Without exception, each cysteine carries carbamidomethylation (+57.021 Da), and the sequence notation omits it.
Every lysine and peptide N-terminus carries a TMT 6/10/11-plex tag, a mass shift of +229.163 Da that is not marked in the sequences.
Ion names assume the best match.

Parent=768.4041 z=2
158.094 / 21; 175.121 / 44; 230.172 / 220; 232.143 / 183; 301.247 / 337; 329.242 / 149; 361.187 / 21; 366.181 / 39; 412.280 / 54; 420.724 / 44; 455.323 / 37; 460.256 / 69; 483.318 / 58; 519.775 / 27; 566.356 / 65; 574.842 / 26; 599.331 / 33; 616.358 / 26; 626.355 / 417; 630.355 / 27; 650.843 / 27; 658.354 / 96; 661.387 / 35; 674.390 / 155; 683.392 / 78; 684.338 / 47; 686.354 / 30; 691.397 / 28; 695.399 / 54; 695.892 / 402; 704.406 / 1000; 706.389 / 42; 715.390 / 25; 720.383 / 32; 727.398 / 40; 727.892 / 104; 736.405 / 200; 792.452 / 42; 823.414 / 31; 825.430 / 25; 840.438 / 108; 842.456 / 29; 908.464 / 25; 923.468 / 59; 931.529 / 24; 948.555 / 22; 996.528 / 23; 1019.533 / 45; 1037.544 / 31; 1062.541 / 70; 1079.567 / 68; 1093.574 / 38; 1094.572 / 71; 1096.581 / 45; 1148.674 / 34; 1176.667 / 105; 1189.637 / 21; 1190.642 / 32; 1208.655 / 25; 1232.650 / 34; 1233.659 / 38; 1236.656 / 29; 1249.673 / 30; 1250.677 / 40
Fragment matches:
y1 175.121
y2 232.143
y3 361.187
y4 460.256
y5 616.358
y7 842.456
b1 329.242
y1-NH3 158.094
y5-NH3 599.331
y6-H2O 727.398
y7-NH3 825.430
y9-CH4SO 996.528
b2-CH4SO 412.280
b3-CH4SO 483.318
b4-CH4SO 630.355
a1 301.247
precursor-CH4SO^2+ 736.405
whole tag 230.172
Proposed sequence: VM[Oxidation]AM[Oxidation]PERVEGR (0.99)
PTMs: oxidation on M2 and oxidation on M4 | Monoisotopic mass: 1534.7799 Da | Error: +9.0 ppm | Intensity explained: 29% | Bond coverage: 7 of 10 | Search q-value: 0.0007 | Protein: Electron transfer flavoprotein alpha/beta-subunit (Dhaf_2775, B8FX80) | Residues: 257-267 | Order not fixed by the main ion series: M2-M4, P5-E6

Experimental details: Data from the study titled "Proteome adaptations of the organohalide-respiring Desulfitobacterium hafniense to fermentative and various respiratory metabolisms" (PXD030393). Material from Desulfitobacterium hafniense DCB-2 was analysed. Sample conditions: strain: DCB-2; material: cells; extract: OFF-Gel peptide fraction; fraction: 07. The digesting enzyme was trypsin. Instrument: Orbitrap Fusion Lumos (fragmentation by HCD).